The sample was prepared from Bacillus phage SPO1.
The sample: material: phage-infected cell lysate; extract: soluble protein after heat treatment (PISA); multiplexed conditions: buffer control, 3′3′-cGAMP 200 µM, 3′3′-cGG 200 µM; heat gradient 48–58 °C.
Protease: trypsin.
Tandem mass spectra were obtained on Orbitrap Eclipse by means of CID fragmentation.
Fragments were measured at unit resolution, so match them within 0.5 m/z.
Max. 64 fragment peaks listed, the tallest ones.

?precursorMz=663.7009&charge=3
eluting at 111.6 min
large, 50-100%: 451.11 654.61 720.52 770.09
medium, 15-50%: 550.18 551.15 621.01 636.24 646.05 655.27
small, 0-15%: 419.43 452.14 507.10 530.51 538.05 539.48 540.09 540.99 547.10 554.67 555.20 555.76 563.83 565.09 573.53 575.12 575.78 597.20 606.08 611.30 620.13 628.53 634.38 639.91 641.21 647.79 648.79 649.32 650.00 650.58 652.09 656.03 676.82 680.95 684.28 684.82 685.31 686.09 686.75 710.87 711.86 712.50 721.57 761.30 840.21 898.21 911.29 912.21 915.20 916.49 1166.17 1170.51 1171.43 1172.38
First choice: LANEILDAANNTGAAVK[TMTpro]
ID confidence: 99%
Modified residues: a TMTpro tag on K17
Elemental formula: C79[13C]7H146N22[15N]2O29
Calculated mass: 1988.0863 Da
Precursor error: -2.7 ppm
Intensity explained: 50%
Fragment ions:
- 451.11: y1
- 550.18: y2
- 575.12: y9 2+
- 611.30: y10 2+
- 840.21: b8
- 911.29: b9
- 649.32: b13 2+
- 685.31: b14 2+
- 720.52: b15 2+
- 770.09: b16 2+
- 636.24: b6-H2O
- 621.01: b12 2+ or y3
- 452.14: y1 isotope